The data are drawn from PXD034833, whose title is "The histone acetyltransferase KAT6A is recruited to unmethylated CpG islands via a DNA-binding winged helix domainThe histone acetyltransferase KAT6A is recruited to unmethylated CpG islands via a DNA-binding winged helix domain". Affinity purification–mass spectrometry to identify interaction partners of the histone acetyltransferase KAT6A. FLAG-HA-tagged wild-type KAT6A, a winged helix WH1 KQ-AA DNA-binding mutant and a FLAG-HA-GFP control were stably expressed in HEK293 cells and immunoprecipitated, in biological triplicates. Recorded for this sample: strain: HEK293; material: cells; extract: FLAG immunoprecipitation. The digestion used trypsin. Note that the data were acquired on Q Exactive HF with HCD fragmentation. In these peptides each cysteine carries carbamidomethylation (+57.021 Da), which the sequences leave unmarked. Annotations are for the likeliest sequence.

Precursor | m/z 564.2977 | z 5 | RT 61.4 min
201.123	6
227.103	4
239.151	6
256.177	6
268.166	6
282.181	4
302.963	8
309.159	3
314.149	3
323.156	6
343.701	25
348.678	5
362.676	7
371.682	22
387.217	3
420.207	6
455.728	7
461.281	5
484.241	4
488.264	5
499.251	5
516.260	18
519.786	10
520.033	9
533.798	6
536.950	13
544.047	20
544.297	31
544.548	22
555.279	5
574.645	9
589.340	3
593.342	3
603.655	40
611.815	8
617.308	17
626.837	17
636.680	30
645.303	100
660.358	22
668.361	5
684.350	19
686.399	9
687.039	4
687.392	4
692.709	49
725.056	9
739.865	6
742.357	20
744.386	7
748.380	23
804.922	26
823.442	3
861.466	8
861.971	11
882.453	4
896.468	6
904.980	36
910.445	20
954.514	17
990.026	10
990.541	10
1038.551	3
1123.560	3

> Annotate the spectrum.
y4 461.281; y5 +Q 589.340; y6 +P 686.399; y6++ 343.701; y9++ +SRH 533.798; y10++ +W 626.837; y11++ +D 684.350; y12++ +Q 748.380; y12+++ 499.251; y13++ +L 804.922; y13+++ 536.950; y14++ +L 861.466; y14+++ 574.645; y15++ +S 904.980; y15+++ 603.655; y16++ +V 954.514; y16+++ 636.680; y17++ +A 990.026; y17+++ 660.358; y18++ +P 1038.551; y18+++ 692.709; y19+++ +P 725.056; b2 +VR 256.177; b3 +M 387.217; b4 +E 516.260; b5 +E 645.303; b5++ 323.156; b6 +P 742.357; b6++ 371.682; b7++ +P 420.207; b8 +A 910.445; b8++ 455.728; y12-NH3++ 739.865; y15-NH3++ 896.468; b2-NH3 239.151; b5-H2O++ 314.149; b6-H2O++ 362.676; a4 488.264; a5 617.308; a8 882.453; int. SL 201.123; int. EP 227.103; int. PAV 268.166; y14++ isotope 861.971

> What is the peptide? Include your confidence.
VRMEEPPAVSLLQDWSRHPQGTKR
Est. probability: 99%
Next best: none found